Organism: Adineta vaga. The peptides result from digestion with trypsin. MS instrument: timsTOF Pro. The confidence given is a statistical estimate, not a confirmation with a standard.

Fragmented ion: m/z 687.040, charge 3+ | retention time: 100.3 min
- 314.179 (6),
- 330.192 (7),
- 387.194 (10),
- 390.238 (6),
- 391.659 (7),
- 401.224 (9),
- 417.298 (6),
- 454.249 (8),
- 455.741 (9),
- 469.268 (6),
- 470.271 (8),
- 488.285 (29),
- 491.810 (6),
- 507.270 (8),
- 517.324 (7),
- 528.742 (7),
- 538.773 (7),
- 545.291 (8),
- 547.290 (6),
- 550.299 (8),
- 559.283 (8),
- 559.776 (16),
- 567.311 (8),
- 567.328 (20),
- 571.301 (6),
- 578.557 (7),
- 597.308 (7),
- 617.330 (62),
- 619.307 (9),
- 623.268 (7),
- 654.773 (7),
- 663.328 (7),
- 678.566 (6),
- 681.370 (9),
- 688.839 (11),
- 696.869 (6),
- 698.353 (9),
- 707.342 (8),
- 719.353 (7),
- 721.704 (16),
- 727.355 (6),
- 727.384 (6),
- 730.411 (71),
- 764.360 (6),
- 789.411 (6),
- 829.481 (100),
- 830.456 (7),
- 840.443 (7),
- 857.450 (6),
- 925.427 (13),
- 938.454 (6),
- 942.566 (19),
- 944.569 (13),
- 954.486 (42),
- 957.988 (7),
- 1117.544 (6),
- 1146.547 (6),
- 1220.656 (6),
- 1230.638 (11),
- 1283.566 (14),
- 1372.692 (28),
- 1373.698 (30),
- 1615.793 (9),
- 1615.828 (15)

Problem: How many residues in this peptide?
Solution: Length: 17 residues.

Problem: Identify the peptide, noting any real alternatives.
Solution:
- GPIWLC[+57.0215]INYLVIEALER, 99%

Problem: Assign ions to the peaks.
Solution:
454.25: b4
470.27: y4-H2O
488.29: y4
567.33: b5
617.33: y5
681.37: precursor-NH3^3+
727.36: b6
730.41: y6
829.48: y7
840.44: b7
942.57: y8
954.49: b8
1117.54: b9
1230.64: b10

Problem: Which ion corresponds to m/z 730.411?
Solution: Peak m/z 730.411 -> y6: the last 6 residues (IEALER), charge 1+.

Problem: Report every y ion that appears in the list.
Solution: y4, y5, y6, y7 and y8.